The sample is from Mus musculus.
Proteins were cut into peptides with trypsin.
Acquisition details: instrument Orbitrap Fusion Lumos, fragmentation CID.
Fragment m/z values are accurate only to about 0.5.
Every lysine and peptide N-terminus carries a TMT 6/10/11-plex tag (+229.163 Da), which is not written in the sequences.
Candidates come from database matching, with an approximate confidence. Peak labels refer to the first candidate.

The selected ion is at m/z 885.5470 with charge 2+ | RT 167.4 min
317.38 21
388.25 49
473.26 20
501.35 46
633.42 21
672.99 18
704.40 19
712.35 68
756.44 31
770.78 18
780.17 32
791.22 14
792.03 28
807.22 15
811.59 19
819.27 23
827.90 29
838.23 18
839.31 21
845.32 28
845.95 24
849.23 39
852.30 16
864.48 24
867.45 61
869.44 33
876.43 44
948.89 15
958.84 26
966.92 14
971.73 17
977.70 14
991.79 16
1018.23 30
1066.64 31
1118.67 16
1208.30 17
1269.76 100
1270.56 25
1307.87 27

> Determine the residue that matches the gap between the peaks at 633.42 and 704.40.
The gap amounts to 70.98; the matching residue is alanine (A) at residue mass 71.04.

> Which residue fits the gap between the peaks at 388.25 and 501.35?
The interval measures 113.10 and matches leucine or isoleucine (L/I), residue mass 113.08.

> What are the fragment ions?
633.42 = y4; 704.40 = y5 +A; 1269.76 = y10; 388.25 = b2 +SA; 501.35 = b3 +L; 1066.64 = b8; 1307.87 = b11 +AAV; 473.26 = a3 or y7++; 876.43 = prec-H2O++; 1270.56 = y10 13C

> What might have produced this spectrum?
SALPINQIAAVSK
Match probability: 0.99
Lower-ranked matches: none in contention

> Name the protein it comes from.
Trifunctional enzyme subunit alpha, mitochondrial (Hadha, Q8BMS1), residues 477 to 489.